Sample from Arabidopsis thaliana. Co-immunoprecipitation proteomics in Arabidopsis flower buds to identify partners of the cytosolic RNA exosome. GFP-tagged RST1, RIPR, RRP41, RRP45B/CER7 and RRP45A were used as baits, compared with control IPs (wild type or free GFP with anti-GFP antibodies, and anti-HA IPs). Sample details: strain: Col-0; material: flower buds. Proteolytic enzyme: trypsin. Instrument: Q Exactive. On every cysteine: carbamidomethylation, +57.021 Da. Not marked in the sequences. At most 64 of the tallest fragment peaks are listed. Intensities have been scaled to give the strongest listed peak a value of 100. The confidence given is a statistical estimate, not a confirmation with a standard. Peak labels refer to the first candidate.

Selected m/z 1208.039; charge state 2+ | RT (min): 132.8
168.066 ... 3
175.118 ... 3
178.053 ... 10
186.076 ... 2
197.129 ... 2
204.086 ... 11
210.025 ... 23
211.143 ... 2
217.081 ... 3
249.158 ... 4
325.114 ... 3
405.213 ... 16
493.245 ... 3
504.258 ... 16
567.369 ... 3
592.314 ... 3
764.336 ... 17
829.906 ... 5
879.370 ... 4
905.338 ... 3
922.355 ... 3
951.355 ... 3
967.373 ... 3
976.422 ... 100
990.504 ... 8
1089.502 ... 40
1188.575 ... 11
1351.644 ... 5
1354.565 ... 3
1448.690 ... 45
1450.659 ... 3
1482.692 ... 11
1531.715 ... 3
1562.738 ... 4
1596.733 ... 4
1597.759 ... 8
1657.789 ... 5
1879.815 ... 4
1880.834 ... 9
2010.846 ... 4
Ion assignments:
| m/z | ion |
|---|---|
| 976.422 | y8 |
| 1448.690 | y12 |
| 1089.502 | y9 |
| 764.336 | y6 |
| 405.213 | b3 |
| 504.258 | y4 |
| 1188.575 | y10 |
| 1880.834 | y16+i |
| 1351.644 | y11 |
| 1879.815 | y16 |
| 2010.846 | y17 |
| 1562.738 | y13 |
| 249.158 | a2 |
| 879.370 | y7 |
| 175.118 | y1 |
| 967.373 | b8 |
| 211.143 | internal-IP |
Peptide call: YLQMSDDNPYVIPDMEPTMR
Probability correct: 99%
Modifications: none
Calculated monoisotopic mass: 2414.0593 Da
Bonds covered: 12 of 19
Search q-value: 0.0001
Stretches of unproven order: Y1-Q3, S5-D7, M15-E16, P17-M19